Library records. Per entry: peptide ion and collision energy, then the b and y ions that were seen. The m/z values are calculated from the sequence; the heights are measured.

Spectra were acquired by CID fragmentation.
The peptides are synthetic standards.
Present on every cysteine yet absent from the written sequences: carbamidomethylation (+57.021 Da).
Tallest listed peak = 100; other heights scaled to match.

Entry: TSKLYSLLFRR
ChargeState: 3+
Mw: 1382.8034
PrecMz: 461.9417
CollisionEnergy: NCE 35
msms:
  159.095: 2  # b_3^2+
  166.114: 2  # y_2^2+
  175.119: 23  # y_1
  189.087: 6  # b_2
  215.637: 3  # b_4^2+
  239.648: 4  # y_3^2+
  296.190: 4  # y_4^2+
  297.168: 2  # b_5^2+
  317.182: 2  # b_3
  331.220: 11  # y_2
  340.684: 3  # b_6^2+
  352.732: 7  # y_5^2+
  396.248: 14  # y_6^2+
  397.226: 3  # b_7^2+
  430.266: 15  # b_4
  453.768: 32  # b_8^2+
  478.288: 58  # y_3
  527.303: 4  # b_9^2+
  534.322: 90  # y_8^2+
  591.373: 6  # y_4
  593.329: 6  # b_5
  598.369: 100  # y_9^2+
  605.353: 20  # b_10^2+
  641.885: 18  # y_10^2+
  680.361: 1  # b_6
  791.489: 4  # y_6
  793.445: 3  # b_7

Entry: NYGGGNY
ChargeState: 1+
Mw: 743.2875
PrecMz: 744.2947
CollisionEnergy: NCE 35
msms:
  278.114: 4  # b_2
  296.124: 8  # y_2
  335.135: 8  # b_3
  353.146: 8  # y_3
  392.156: 24  # b_4
  410.167: 22  # y_4
  449.178: 55  # b_5
  467.188: 75  # y_5
  563.221: 86  # b_6
  630.252: 100  # y_6

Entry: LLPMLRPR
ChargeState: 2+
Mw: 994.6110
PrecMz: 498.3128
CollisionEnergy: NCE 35
msms:
  175.119: 2  # y_1
  227.175: 2  # b_2
  272.172: 3  # y_2
  362.731: 8  # b_6^2+
  385.229: 100  # y_6^2+
  428.273: 1  # y_3
  441.771: 7  # y_7^2+
  455.269: 1  # b_4
  541.357: 2  # y_4
  672.397: 1  # y_5
  724.454: 2  # b_6
  769.450: 14  # y_6